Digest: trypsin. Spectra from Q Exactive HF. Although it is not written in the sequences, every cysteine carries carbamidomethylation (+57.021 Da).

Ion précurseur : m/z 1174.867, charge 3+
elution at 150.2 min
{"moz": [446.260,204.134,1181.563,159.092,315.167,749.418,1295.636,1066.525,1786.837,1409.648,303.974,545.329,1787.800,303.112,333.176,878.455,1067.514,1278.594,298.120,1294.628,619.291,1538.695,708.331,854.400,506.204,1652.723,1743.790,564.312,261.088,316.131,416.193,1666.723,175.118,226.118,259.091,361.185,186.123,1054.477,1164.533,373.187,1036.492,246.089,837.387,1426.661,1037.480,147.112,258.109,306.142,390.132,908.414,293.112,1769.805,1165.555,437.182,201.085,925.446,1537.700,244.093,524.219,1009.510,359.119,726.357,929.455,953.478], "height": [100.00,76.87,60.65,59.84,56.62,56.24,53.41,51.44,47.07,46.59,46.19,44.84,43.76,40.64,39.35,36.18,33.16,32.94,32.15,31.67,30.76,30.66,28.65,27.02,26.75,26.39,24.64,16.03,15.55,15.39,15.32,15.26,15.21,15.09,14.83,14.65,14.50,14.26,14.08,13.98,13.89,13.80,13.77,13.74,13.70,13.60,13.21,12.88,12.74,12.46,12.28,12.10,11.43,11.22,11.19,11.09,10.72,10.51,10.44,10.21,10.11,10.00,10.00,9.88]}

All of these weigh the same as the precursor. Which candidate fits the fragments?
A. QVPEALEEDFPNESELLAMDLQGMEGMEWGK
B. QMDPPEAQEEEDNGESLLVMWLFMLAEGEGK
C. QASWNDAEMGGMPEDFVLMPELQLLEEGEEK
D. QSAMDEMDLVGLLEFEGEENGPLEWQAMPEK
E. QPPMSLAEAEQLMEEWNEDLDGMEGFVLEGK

QPPMSLAEAEQLMEEWNEDLDGMEGFVLEGK, labeled E. Matched b and y ions stand at 2 for A, 3 for B, 1 for C, 1 for D and 20 for E.

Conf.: 99%
Marked peaks:
y4	446.260
y2	204.134
y11	1181.563
W immonium	159.092
y3-H2O	315.167
y7	749.418
b12	1295.636
y10	1066.525
y13	1409.648
y5	545.329
y3	333.176
y8	878.455
b12-NH3	1278.594
int(EW-H2O)	298.120
y12	1294.628
y14	1538.695
b7-NH3	708.331
b8	854.400
y15	1652.723
int(ME)	261.088
int(EW)	316.131
b15-H2O	1666.723
b2	226.118
int(EE)	259.091
y2-H2O	186.123
b10	1054.477
b11-H2O	1164.533
int(QLM)	373.187
b10-H2O	1036.492
b8-NH3	837.387
b13	1426.661
b10-NH3	1037.480
y1	147.112
int(EQ)	258.109
b3-NH3	306.142
int(MEE)	390.132
b9-NH3	908.414
b4-NH3	437.182
int(AE)	201.085
b9	925.446
b14-H2O	1537.700
int(NE)	244.093
b5-NH3	524.219
y9	1009.510
int(NED)	359.119